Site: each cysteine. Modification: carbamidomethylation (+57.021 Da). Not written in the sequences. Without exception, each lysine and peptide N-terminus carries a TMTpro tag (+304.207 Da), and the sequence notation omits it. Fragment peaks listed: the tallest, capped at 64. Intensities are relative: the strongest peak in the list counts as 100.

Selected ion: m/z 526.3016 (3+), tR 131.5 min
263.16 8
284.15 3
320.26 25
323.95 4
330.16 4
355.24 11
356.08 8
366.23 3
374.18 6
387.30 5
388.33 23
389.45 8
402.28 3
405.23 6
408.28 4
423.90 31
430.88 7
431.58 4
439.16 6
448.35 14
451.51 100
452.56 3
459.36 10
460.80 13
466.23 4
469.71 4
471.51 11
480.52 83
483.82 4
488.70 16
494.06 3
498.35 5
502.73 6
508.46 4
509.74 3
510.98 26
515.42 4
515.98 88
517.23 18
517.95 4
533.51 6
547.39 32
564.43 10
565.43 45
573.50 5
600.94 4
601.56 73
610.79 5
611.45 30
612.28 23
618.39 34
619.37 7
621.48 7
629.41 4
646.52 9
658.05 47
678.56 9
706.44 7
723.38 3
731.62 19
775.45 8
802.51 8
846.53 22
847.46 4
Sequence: VEIEAIAVQGPF
Certainty: 0.99
PTMs: only the fixed ones
Theoretical neutral mass: 1575.8833 Da
Share of listed intensity explained: 52%
Backbone bonds with an ion: 9 of 11
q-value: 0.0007
Protein's organism: Mus musculus
Measured neutral mass: 1575.883 Da
Cleavage: one end was not made by the enzyme
Residues the ladder does not order: V1-E2, P11-F12
Marked peaks: {"y2": 263.16, "y3": 320.26, "b4^2+": 388.33, "b5^2+": 423.90, "y4": 448.35, "b6-18^2+": 471.51, "b6^2+": 480.52, "b2-18": 515.42, "b7^2+": 515.98, "b2": 533.51, "y5": 547.39, "b8^2+": 565.43, "y6": 618.39, "y6 isotope": 619.37, "b3": 646.52, "b10^2+": 658.05, "y7": 731.62, "b4": 775.45, "y8": 802.51, "b5": 846.53, "b5 isotope": 847.46}

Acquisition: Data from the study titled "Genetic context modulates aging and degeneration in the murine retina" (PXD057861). The origin of the sample is Mus musculus. The sample: material: retina; mixed conditions: nine mouse strains at 4, 12 and 18 months, both sexes, plus pooled carrier channel. Digestion protease: trypsin. The fragmentation method was CID, and the measurements were made on Orbitrap Eclipse. Fragment m/z values are accurate only to about 0.5.